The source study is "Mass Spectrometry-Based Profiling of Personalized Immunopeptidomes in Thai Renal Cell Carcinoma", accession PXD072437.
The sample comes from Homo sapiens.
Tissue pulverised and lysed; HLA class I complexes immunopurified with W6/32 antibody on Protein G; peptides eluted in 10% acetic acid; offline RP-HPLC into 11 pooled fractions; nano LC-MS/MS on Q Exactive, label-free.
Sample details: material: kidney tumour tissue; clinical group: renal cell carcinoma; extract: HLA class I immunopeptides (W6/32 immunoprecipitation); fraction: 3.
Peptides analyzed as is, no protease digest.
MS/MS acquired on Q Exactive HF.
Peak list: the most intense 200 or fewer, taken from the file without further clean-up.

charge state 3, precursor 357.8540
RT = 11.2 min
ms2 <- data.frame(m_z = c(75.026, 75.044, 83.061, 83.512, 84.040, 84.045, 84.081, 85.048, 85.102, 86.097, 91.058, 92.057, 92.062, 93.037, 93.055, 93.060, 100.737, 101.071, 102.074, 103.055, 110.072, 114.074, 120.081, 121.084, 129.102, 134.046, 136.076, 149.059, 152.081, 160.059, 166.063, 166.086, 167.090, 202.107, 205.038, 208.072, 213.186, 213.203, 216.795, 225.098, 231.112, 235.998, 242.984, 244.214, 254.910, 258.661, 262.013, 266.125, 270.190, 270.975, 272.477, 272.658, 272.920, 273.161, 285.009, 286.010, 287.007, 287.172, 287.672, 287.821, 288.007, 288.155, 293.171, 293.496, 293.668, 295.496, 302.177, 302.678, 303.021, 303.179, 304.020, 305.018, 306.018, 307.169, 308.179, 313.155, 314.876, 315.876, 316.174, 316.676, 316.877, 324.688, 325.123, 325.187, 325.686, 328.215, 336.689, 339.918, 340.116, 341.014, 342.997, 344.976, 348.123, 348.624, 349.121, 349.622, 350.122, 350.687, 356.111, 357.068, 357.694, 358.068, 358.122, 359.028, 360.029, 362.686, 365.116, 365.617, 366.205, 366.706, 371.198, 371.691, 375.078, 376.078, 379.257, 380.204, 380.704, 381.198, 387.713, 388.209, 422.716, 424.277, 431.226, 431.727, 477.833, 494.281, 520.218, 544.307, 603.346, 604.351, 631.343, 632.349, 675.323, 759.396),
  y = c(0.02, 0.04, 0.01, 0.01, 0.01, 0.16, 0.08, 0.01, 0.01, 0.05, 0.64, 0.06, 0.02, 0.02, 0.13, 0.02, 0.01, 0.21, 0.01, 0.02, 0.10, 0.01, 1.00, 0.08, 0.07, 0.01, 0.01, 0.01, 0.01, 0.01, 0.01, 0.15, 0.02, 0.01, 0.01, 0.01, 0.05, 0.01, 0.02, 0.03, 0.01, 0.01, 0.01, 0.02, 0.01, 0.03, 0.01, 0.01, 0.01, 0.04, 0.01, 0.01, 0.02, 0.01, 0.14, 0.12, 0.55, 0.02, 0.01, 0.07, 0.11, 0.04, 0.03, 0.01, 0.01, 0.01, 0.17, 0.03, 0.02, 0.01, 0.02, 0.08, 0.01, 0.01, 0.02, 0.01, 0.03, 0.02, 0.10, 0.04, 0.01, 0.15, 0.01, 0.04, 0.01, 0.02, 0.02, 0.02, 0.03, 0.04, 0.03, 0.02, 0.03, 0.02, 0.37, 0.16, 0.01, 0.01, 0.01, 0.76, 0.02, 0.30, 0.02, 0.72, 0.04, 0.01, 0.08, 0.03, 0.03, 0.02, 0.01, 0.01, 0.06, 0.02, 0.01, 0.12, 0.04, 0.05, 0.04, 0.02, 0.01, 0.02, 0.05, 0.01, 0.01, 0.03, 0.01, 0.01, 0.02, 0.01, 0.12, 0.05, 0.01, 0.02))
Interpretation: SHRLHQFF (very strong, 99%)
Mods: none
Chemical formula: C50H70N16O11
Monoisotopic mass: 1070.5410 Da
Error: -0.8 ppm
Explained intensity: 28%
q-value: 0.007
Taxon: Homo sapiens
Order not shown by the fragments: S1-H2
Explained peaks:
imm. F: 120.081
imm. Q: 101.071
imm. Q-NH3: 84.045
y1+: 166.086
b5+: 631.343
b6++: 380.204
imm. H: 110.072
b5++: 316.174
imm. F 13C: 121.084
b5+ 13C: 632.349
imm. L/I: 86.097
b3+: 381.198
b5++ 13C: 316.676
b6++ 13C: 380.704
b2+: 225.098
b4+: 494.281
a5+: 603.346
y1+ 13C: 167.090
b6+: 759.396
imm. Q-NH3 13C: 85.048
b5-H2O++: 307.169
y2+: 313.155
b6-NH3++: 371.691
b6-H2O++: 371.198
imm. Q 13C: 102.074
internal-HRLH: 544.307
a5+ 13C: 604.351